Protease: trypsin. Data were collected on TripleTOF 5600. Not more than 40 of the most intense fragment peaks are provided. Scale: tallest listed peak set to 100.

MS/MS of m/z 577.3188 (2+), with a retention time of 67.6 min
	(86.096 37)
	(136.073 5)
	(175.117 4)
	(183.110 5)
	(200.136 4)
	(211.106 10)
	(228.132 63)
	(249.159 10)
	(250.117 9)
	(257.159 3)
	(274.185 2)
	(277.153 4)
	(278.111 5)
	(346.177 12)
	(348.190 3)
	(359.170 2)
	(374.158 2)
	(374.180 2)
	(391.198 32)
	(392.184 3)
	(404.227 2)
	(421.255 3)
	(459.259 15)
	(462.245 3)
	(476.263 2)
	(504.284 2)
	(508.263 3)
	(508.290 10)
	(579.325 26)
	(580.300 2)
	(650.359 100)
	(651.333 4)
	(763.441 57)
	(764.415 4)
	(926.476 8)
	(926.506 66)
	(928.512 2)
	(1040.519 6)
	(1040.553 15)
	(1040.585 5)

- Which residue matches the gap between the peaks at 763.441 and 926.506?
  Here the gap is 163.065, a match for tyrosine (Y) with its residue mass of 163.063.

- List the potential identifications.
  {"INYIAASFVR": "99%"}

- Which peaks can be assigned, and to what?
  86.096 (Imm-L/I) | 136.073 (Imm-Y) | 175.117 (y1) | 200.136 (a2) | 211.106 (b2-NH3) | 228.132 (b2) | 249.159 (internal-YI-CO) | 250.117 (internal-NY-CO) | 257.159 (y2-NH3) | 274.185 (y2) | 277.153 (internal-YI) | 278.111 (internal-NY) | 348.190 (internal-YIA) | 391.198 (b3) | 404.227 (y3-NH3) | 421.255 (y3) | 504.284 (b4) | 508.290 (y4) | 579.325 (y5) | 650.359 (y6) | 763.441 (y7) | 926.506 (y8) | 1040.553 (y9)

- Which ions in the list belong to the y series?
  y1, y2, y3, y4, y5, y6, y7, y8 and y9.

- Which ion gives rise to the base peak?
  For m/z 650.359, the assignment is y6: the last 6 residues (AASFVR), charge 1+.

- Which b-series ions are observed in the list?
  b2, b3 and b4.